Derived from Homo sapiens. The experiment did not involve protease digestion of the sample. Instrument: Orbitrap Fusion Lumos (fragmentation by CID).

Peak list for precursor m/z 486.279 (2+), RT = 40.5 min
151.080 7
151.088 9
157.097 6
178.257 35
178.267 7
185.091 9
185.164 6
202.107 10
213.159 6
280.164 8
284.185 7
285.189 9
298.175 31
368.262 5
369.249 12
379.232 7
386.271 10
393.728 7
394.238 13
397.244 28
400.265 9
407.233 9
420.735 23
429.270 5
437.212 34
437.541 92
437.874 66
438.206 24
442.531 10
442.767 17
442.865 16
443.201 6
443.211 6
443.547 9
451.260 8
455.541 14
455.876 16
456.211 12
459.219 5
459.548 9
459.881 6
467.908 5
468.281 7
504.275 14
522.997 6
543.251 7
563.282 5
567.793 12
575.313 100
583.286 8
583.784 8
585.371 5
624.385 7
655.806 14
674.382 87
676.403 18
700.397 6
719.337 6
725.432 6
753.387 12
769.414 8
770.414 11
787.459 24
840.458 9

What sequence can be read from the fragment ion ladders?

A precursor at m/z 486.279 with charge 2+ means a neutral mass of 970.543 Da.

y ions read from the C-terminal end; the starting point is water plus a proton (19.018):
y 504.275: +485.257 = a stretch that the mass alone does not identify
y 575.313: +71.038 = A
y 674.382: +99.069 = V
y 787.459: +113.077 = L/I
Difference between MH+ and the last y ion: 184.09 = a gap that could be P + S

Series: b; read from: N-terminus; start: a proton (1.007):
b2 185.091: +184.084 = a gap that could be P + S
b3 298.175: +113.084 = L/I
b4 397.244: +99.069 = V
b5 468.281: +71.037 = A
b6 624.385: +156.104 = R
b7 725.432: +101.047 = T
b8 840.458: +115.026 = D
From the last b ion up to MH+ less water: 113.08 = L/I

Putting the steps together: [gap 184.084]LVARTDL. This is not a full sequence. Mass does not tell L from I, so L stands for either.

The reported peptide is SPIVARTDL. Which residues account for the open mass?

The gap of 184.084 is SP, calculated 184.085.
Peptide mass: 970.545 Da (calculated).

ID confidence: confident, 99%
Fragment annotation: 157.097 is a2; 185.091 is b2; 280.164 is b3-18; 298.175 is b3; 369.249 is a4; 379.232 is b4-18; 394.238 is y7^2+; 397.244 is b4; 420.735 is b8^2+; 442.767 is y8^2+; 468.281 is b5; 504.275 is y4; 575.313 is y5; 624.385 is b6; 674.382 is y6; 725.432 is b7; 787.459 is y7; 840.458 is b8